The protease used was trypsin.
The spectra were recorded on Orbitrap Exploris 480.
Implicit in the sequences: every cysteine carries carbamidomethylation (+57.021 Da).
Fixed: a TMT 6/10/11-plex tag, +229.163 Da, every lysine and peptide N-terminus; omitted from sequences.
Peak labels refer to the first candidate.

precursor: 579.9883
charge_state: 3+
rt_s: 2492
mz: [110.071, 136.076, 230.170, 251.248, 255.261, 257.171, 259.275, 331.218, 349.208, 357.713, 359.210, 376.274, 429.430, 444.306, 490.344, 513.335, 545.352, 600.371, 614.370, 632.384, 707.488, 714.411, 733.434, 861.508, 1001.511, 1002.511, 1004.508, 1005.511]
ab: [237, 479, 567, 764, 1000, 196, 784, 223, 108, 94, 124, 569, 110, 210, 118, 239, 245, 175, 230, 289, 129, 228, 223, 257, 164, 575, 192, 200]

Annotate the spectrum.
376.27  y1
513.34  y2
257.17  y2^2
600.37  y3
714.41  y4
357.71  y4^2
331.22  b1
444.31  b2
545.35  b3
632.38  b4
733.43  b5
614.37  b4-H2O
110.07  immonium H
136.08  immonium Y
230.17  whole tag

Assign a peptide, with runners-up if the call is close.
TLTSTQYNSHK (confident)

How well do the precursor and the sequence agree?
The theoretical m/z is 579.9894, which gives an error of -1.9 ppm.

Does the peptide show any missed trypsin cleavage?
No site was missed.

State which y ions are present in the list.
y1, y2, y3 and y4.